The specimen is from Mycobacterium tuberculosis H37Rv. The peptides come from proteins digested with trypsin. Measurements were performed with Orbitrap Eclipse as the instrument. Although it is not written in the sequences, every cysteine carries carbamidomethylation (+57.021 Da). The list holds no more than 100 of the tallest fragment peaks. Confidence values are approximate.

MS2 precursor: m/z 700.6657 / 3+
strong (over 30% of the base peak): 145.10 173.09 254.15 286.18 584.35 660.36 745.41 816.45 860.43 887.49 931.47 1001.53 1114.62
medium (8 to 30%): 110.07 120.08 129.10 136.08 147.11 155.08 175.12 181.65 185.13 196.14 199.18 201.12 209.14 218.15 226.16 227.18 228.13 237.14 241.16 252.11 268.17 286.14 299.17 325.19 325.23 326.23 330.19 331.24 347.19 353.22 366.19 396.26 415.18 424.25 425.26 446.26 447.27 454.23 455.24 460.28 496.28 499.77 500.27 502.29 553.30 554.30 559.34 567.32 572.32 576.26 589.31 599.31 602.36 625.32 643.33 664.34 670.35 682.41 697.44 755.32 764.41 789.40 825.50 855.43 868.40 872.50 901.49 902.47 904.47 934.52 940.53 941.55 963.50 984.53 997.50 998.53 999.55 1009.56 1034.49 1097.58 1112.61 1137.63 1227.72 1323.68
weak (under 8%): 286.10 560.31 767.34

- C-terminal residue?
  Arginine [R].

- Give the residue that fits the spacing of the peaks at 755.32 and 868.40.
  Observed 113.08, residue mass 113.08, matched to leucine or isoleucine (L/I).

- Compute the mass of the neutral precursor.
  In daltons, 2098.975, from (m/z − 1.00728) × 3.

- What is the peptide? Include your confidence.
  1) NHYPQDIEATAAEASPMVR, probability 99%

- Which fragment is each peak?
  110.07,imm. H
136.08,imm. Y
175.12,y1
252.11,b2
415.18,b3
502.29,y4
576.26,b10-H2O^2
589.31,y5
643.33,y6-NH3
660.36,y6
664.34,y13-H2O^2
755.32,b6
789.40,y7
860.43,y8
868.40,b7
931.47,y9
Looks chimeric with: TALLNAAGEVELAK, 2+, precursor 700.39. Ions: y1 147.11, b2 173.09, y2 218.15, b3 286.18, y3 331.24, y4 460.28, y5 559.34, y7 745.41, y8 816.45, y9 887.49, y10 1001.53, y11 1114.62